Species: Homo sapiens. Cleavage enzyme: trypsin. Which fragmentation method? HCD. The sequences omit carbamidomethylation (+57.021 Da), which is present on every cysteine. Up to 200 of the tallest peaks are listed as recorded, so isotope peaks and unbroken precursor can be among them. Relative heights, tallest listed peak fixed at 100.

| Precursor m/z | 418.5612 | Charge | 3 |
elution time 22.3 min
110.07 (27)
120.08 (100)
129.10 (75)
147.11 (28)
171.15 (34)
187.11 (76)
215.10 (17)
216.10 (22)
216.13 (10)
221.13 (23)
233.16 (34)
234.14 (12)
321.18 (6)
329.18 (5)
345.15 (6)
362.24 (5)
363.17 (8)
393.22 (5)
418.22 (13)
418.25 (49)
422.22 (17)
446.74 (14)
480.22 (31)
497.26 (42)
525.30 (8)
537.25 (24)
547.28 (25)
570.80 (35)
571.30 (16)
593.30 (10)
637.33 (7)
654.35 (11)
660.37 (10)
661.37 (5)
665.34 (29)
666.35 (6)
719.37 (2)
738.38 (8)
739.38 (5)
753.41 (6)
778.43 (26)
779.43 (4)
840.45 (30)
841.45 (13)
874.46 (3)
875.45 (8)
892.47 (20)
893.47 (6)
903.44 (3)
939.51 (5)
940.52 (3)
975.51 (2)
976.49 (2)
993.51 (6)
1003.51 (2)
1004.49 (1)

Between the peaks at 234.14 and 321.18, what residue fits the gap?
A gap of 87.04 fits serine (S), residue mass 87.03.

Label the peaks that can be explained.
147.11 -> y1; 234.14 -> y2; 321.18 -> y3; 422.22 -> y4; 537.25 -> y5; 665.34 -> y6; 778.43 -> y7; 892.47 -> y8; 446.74 -> y8^2; 993.51 -> y9; 497.26 -> y9^2; 570.80 -> y10^2; 129.10 -> y1-H2O; 216.13 -> y2-H2O; 874.46 -> y8-H2O; 875.45 -> y8-NH3; 975.51 -> y9-H2O; 976.49 -> y9-NH3; 1003.51 -> b9-NH3; 233.16 -> a2; 216.10 -> int TN; 329.18 -> int TNL; 345.15 -> int FTN-H2O; 363.17 -> int FTN; 120.08 -> immonium F; 571.30 -> y10^2 isotope; 666.35 -> y6 isotope; 779.43 -> y7 isotope; 893.47 -> y8 isotope

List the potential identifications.
LFTNLKDTSSK - very high

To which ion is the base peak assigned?
You are looking at immonium F at m/z 120.08, which corresponds to the immonium ion of phenylalanine.

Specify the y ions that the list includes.
y1, y2, y3, y4, y5, y6, y7, y8, y9 and y10.

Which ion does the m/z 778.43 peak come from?
You are looking at y7 at m/z 778.43, which corresponds to the last 7 residues (LKDTSSK), charge 1+.